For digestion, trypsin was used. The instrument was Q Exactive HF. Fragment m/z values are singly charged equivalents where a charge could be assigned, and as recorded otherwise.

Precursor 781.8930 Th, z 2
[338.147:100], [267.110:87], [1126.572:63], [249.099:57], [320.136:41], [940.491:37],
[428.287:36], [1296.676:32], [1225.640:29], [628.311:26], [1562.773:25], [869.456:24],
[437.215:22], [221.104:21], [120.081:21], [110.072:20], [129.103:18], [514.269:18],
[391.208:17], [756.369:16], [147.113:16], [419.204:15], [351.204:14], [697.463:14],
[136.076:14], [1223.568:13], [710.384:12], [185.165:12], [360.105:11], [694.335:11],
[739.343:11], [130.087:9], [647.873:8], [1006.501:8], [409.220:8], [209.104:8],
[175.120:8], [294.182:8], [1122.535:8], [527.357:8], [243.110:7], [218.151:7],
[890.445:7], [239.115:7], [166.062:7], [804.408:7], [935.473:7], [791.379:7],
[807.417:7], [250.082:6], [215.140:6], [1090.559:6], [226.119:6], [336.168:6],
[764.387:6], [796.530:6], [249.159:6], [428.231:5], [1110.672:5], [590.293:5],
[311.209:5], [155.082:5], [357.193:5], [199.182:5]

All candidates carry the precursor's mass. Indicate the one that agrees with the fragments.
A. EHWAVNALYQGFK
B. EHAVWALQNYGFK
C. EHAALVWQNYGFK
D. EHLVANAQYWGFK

B, namely EHAVWALQNYGFK.

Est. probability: 99%
Ion assignments: 147.113 (y1); 294.182 (y2); 351.204 (y3); 514.269 (y4); 628.311 (y5); 756.369 (y6); 869.456 (y7); 940.491 (y8); 1126.572 (y9); 1225.640 (y10); 1296.676 (y11); 267.110 (b2); 338.147 (b3); 437.215 (b4); 694.335 (b6); 807.417 (b7); 935.473 (b8); 129.103 (y1-H2O); 130.087 (y1-NH3); 739.343 (y6-NH3); 249.099 (b2-H2O); 320.136 (b3-H2O); 419.204 (b4-H2O); 239.115 (a2); 409.220 (a4); 1562.773 (p); 209.104 (internal-HA); 243.110 (internal-QN); 357.193 (internal-AVW); 428.231 (internal-AVWA); 110.072 (immonium H); 120.081 (immonium F); 136.076 (immonium Y)